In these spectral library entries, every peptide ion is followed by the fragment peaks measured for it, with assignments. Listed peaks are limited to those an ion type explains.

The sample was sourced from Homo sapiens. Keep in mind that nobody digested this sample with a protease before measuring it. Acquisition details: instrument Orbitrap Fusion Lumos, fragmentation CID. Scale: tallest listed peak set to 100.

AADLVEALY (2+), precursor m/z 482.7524
182.0810	13	y(1)
213.1592	4	internal LV
229.1174	2	internal DL
258.1083	2	b(3)
295.1648	7	y(2)
314.1700	2	internal EAL
366.2019	12	y(3)
371.1923	12	b(4)
399.2213	5	internal ADLV
452.2494	11	b(5)-H2O
495.2440	100	y(4)
571.3091	2	a(6)
594.3130	7	y(5)
599.3027	18	b(6)
670.3398	3	b(7)
783.4235	49	b(8)
Confidence: 99%